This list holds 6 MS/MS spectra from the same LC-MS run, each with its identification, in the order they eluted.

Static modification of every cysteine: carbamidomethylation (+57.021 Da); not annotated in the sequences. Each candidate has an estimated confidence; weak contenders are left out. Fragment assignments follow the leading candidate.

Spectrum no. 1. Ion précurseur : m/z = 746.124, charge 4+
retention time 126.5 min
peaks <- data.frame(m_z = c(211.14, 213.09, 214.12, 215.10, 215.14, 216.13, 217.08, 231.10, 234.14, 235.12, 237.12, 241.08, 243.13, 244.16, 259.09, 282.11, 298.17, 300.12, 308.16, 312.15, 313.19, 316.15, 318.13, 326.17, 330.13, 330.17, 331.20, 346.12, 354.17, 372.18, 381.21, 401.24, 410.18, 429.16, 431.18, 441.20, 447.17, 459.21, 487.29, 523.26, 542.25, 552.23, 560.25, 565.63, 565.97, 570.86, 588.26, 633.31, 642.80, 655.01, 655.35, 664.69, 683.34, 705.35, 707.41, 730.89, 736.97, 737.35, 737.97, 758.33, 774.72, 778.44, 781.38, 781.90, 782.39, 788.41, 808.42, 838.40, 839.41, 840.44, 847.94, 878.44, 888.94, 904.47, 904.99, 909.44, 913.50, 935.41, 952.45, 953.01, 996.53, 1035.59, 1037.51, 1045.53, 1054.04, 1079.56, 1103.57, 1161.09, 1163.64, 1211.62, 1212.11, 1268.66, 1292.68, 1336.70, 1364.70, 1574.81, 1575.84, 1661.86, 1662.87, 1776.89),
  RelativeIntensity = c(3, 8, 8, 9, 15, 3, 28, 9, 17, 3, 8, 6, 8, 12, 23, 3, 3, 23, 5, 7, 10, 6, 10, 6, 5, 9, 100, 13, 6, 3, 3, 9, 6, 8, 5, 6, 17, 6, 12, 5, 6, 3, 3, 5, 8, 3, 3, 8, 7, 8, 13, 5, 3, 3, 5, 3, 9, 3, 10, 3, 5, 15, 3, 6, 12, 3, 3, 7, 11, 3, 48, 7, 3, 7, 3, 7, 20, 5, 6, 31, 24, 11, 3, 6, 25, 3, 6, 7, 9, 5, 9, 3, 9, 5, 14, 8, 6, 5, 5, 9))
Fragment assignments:
  234.14 y2
  331.20 y3
  487.29 y5
  913.50 y9
  730.89 y13++
  847.94 y15++
  565.63 y15+++
  904.47 y16++
  953.01 y17++
  996.53 y18++
  664.69 y18+++
  1054.04 y19++
  1103.57 y20++
  1161.09 y21++
  1211.62 y22++
  318.13 b3
  447.17 b4
  560.25 b5
  216.13 y2-H2O
  313.19 y3-H2O
  1045.53 y19-NH3++
  300.12 b3-H2O
  429.16 b4-H2O
  542.25 b5-H2O
  758.33 b7-H2O
  211.14 internal PL
  215.10 internal DV
  215.14 internal LT
  217.08 internal SE
  231.10 internal EE-CO
  235.12 internal PH
  241.08 internal EE-H2O
  243.13 internal EL
  259.09 internal EE
  298.17 internal SPL
  308.16 internal VEP-H2O
  312.15 internal LTD-H2O
  316.15 internal TDV
  326.17 internal VEP
  330.13 internal DVD
  330.17 internal LTD
  346.12 internal SEE
  354.17 internal EEL-H2O
  372.18 internal EEL
  431.18 internal TDVD
  459.21 internal SEEL
  782.39 internal PHYRVE
  565.97 y15+++ isotope
Peptide candidates:
  TSEELTDVDSPLPHYRVEPSLEGVPSK (prob. 98%)
Measured neutral mass: 2980.467 Da

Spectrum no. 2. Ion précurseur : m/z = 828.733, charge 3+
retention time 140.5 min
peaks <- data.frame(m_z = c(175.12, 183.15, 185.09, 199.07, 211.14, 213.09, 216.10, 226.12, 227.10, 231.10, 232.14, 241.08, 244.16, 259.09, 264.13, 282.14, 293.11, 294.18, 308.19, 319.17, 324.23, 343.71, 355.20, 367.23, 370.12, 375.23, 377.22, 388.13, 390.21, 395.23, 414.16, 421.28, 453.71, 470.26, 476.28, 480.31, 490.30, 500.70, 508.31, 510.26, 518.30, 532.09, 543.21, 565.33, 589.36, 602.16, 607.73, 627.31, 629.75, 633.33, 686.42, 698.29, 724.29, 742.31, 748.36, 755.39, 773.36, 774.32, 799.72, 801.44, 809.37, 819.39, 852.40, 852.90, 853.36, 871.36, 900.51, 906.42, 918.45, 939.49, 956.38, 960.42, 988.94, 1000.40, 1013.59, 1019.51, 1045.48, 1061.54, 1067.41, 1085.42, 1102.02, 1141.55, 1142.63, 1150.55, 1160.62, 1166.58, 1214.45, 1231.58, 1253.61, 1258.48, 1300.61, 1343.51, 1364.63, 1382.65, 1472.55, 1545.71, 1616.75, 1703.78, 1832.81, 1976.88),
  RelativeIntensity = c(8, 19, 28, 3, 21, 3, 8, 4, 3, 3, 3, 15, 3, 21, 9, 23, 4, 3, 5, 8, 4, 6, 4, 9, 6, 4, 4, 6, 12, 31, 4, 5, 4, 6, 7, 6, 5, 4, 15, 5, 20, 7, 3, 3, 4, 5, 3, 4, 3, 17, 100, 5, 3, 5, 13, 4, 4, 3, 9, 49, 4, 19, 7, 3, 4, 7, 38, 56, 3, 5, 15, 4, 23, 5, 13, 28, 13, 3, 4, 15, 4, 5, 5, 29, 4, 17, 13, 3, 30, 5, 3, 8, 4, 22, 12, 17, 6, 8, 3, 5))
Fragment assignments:
  175.12 y1
  232.14 y2
  319.17 y3
  390.21 y4
  518.30 y5
  633.33 y6
  748.36 y7
  819.39 y8
  906.42 y9
  453.71 y9++
  1019.51 y10
  510.26 y10++
  1166.58 y11
  1253.61 y12
  1382.65 y13
  1545.71 y14
  773.36 y14++
  1616.75 y15
  1703.78 y16
  1832.81 y17
  960.42 y18++
  1976.88 y19
  988.94 y19++
  1045.48 y20++
  1102.02 y21++
  1150.55 y22++
  799.72 y23+++
  185.09 b2
  282.14 b3
  395.23 b4
  508.31 b5
  565.33 b6
  1231.58 b12
  1364.63 y13-H2O
  1141.55 y22-H2O++
  264.13 b3-H2O
  377.22 b4-H2O
  490.30 b5-H2O
  1300.61 b13-H2O
  367.23 a4
  480.31 a5
  183.15 internal PL-CO
  211.14 internal PL
  216.10 internal ASG
  293.11 internal YE
  308.19 internal PPL
  324.23 internal PLI
  421.28 internal PPLI
Peptide candidates:
  SPPLIGSESAYESFLSADDKASGR (prob. 99%)
Measured neutral mass: 2483.177 Da

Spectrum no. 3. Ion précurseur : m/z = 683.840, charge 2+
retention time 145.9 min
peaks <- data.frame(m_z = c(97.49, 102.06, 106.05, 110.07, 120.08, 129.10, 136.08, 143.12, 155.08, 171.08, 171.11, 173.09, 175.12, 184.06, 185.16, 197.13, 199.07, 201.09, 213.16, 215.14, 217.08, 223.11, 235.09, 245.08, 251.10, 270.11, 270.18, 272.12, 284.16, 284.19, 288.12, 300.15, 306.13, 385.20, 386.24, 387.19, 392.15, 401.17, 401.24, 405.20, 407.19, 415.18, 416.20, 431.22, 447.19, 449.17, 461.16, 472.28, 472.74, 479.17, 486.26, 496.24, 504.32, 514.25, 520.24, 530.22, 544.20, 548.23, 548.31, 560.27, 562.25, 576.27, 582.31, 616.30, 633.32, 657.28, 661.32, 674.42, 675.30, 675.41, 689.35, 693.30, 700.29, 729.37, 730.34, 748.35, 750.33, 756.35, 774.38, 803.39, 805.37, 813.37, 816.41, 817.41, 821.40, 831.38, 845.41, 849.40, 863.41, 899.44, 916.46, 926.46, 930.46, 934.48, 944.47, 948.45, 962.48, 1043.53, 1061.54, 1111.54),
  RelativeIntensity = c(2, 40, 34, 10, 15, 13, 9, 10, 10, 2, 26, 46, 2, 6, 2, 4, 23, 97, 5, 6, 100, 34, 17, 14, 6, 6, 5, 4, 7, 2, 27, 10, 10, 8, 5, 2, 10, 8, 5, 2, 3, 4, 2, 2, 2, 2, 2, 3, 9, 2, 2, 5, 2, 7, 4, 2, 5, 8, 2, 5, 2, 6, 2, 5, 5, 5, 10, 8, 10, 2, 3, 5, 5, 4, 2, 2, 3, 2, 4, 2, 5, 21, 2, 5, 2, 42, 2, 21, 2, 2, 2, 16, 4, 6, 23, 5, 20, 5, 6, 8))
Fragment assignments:
  106.05 y1
  235.09 y2
  306.13 y3
  405.20 y4
  171.11 b2
  270.18 b3
  385.20 b4
  514.25 b5
  661.32 b6
  748.35 b7
  849.40 b8
  962.48 b9
  1061.54 b10
  217.08 y2-H2O
  288.12 y3-H2O
  387.19 y4-H2O
  496.24 b5-H2O
  730.34 b7-H2O
  831.38 b8-H2O
  944.47 b9-H2O
  1043.53 b10-H2O
  143.12 a2
  486.26 a5
  633.32 a6
  821.40 a8
  934.48 a9
  272.12 internal GVD
  284.19 internal LVA
  300.15 internal VAE
  392.15 internal DEF
  401.17 internal GVDE
  401.24 internal STLV
  479.17 internal DEFS
  102.06 imm(E)
  120.08 imm(F)
Peptide candidates:
  IGVDEFSTLVAES (prob. 99%)
Measured neutral mass: 1365.665 Da

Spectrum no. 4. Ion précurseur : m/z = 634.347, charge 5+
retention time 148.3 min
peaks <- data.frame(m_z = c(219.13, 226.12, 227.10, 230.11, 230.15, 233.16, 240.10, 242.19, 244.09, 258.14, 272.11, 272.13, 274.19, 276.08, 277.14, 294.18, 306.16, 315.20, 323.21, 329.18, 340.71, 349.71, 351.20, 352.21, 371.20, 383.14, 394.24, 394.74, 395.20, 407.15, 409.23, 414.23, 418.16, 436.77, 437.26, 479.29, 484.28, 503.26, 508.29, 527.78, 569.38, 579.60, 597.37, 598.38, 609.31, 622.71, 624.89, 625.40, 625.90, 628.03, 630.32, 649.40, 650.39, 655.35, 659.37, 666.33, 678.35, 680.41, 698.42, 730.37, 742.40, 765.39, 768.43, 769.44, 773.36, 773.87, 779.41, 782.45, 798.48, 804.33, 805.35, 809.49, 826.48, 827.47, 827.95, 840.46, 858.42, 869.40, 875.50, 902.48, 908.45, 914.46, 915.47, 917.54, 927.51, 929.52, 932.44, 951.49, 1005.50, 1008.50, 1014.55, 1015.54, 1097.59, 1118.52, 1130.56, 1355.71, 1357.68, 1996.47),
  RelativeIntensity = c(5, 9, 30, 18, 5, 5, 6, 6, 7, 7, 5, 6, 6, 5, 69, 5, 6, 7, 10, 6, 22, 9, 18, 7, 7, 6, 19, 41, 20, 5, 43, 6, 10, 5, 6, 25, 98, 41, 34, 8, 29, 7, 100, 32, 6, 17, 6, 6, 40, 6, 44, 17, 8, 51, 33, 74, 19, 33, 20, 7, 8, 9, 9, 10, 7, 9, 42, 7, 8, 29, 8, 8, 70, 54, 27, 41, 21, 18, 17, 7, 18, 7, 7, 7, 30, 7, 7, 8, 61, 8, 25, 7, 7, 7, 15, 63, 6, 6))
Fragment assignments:
  409.23 y3
  609.31 y5
  666.33 y6
  779.41 y7
  908.45 y8
  1005.50 y9
  503.26 y9++
  1355.71 y13
  678.35 y13++
  742.40 y14++
  927.51 y18++
  272.13 b2
  484.28 b4
  597.37 b5
  698.42 b6
  349.71 b6++
  826.48 b7
  680.41 b6-H2O
  340.71 b6-H2O++
  569.38 a5
  798.48 a7
  227.10 internal PE
  230.11 internal TQ
  242.19 internal LK
  258.14 internal SIG
  294.18 internal PVP
  329.18 internal QSI
  351.20 internal PGPV
Peptide candidates:
  RDVLITQMGTAQSIGLKPGPVPELGAEPHR (prob. 99%)
Measured neutral mass: 3166.699 Da

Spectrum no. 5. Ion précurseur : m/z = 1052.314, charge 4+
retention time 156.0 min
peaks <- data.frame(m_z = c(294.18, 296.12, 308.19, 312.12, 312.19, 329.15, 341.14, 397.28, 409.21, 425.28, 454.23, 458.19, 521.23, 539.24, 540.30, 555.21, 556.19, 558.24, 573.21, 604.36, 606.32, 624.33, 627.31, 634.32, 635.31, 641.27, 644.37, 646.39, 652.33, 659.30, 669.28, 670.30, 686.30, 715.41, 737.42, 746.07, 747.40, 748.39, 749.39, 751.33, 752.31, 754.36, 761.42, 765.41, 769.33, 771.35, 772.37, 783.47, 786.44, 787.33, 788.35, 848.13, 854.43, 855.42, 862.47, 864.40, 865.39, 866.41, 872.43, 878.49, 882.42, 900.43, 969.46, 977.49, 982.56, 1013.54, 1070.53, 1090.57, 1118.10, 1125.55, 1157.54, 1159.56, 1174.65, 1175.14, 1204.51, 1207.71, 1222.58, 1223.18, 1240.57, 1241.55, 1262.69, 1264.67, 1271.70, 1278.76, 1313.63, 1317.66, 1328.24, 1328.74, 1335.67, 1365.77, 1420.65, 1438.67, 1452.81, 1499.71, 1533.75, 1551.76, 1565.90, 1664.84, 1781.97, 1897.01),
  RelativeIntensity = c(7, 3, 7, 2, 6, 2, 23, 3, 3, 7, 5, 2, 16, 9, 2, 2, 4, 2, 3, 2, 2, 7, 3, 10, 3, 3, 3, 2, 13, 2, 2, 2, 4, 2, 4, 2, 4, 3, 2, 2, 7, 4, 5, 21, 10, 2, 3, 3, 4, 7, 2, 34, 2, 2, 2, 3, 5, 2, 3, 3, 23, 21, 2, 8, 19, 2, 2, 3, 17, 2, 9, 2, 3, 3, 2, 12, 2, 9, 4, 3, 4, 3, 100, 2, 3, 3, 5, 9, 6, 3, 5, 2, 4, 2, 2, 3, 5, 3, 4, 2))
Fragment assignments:
  644.37 y6
  715.41 y7
  786.44 y8
  982.56 y10
  1207.71 y12
  604.36 y12++
  1278.76 y13
  1365.77 y14
  1452.81 y15
  1565.90 y16
  783.47 y16++
  1781.97 y18
  1897.01 y19
  1118.10 y22++
  1174.65 y23++
  1223.18 y24++
  1271.70 y25++
  848.13 y25+++
  1328.24 y26++
  329.15 b3
  458.19 b4
  573.21 b5
  686.30 b6
  787.33 b7
  900.43 b8
  1125.55 b10
  1240.57 b11
  1438.67 b13
  1551.76 b14
  1664.84 b15
  1262.69 y25-H2O++
  312.12 b3-NH3
  555.21 b5-H2O
  556.19 b5-NH3
  669.28 b6-NH3
  769.33 b7-H2O
  882.42 b8-H2O
  1222.58 b11-H2O
  1420.65 b13-H2O
  1533.75 b14-H2O
  308.19 internal IPP
  341.14 internal PQD
  425.28 internal LTLP
  454.23 internal LPQD
  539.24 internal PQDPT
  646.39 internal PPLPLQ
  652.33 internal PQDPTI
  670.30 internal PLQDTD
  1328.74 y26++ isotope
Peptide candidates:
  QAEEDLTLPQDPTIIPPLPLQDTDLSSAPKPVAAATTVPR (prob. 99%)
From protein: NAC alpha domain containing (NACAD, A0A1D5RG26)
Protein's organism: Macaca mulatta
Measured neutral mass: 4205.227 Da

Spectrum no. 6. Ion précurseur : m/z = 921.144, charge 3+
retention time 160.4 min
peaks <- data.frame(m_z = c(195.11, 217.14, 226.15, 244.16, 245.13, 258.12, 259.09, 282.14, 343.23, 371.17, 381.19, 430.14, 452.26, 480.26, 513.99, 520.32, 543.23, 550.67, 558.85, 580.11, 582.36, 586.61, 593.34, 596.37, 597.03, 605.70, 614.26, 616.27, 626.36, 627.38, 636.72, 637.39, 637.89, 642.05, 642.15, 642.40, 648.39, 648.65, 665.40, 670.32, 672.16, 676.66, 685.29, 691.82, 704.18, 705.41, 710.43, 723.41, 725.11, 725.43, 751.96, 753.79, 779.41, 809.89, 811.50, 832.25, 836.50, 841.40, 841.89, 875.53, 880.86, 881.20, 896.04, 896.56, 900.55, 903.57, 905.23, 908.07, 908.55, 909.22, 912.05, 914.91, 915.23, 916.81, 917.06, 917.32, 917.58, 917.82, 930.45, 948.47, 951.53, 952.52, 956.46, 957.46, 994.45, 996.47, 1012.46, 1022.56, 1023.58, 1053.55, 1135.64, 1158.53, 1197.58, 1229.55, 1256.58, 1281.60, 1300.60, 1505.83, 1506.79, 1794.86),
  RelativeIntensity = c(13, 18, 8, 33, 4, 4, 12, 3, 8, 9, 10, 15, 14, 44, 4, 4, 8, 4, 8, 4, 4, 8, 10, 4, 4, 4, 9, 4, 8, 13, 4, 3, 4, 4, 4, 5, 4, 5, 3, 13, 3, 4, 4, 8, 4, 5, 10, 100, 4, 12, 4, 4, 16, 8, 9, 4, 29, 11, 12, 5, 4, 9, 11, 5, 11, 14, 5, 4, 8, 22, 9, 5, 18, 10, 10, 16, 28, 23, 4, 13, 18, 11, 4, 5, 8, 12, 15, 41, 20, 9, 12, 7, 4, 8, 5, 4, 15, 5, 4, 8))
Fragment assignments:
  244.16 y2
  343.23 y3
  626.36 y5
  723.41 y6
  836.50 y7
  951.53 y8
  1022.56 y9
  1135.64 y10
  1505.83 y13
  245.13 b2
  957.46 b8
  1256.58 b11
  226.15 y2-H2O
  217.14 a2
  371.17 internal PSW
  381.19 internal PPW
  480.26 internal PPWV
  616.27 internal PM(+15.99)KNE
  670.32 internal PTTPSW
Peptide candidates:
  LMPPM(+15.99)KNEPTTPSWLADIPPWVPK (prob. 85%)
Measured neutral mass: 2760.410 Da

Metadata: The study covers Macaca mulatta and Rattus norvegicus. Experimental condition: material: dorsolateral prefrontal cortex; time: 28.6 years of age; age group: aged; extract: heat-stable fraction, total lysate (unenriched). The protein sample was treated with trypsin for digestion. Instrument: Q Exactive.